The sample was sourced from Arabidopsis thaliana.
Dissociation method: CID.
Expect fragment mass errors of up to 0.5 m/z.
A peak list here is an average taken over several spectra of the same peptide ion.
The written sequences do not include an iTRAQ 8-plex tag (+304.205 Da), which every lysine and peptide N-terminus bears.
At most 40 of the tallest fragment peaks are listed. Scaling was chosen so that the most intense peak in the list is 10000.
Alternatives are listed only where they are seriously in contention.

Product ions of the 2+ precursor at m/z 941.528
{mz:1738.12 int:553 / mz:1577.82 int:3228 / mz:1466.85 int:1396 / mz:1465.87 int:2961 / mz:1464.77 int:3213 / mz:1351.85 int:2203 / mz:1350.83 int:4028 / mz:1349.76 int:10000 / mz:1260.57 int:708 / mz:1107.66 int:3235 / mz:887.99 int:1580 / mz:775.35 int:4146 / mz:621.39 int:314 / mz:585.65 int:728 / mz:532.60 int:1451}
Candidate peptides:
- LDLELPALLYMMR, strong
PTMs: only the fixed ones
Chemical formula: C79[13C]7H144N19[15N]O22S2
Calculated mass: 1881.0411 Da
Matched intensity: 69%
Bond coverage: 3 of 12
Protein match: ABC transporter F family member 1 (ABCF1, Q9FJH6)
Residues whose order the peaks leave open: L3-E4, L5-R13
Interpreted peaks: 775.35 = b4 | 1107.66 = y9 | 1349.76 = y11 | 1350.83 = y11 iso1 | 1464.77 = y12 | 1465.87 = y12 iso1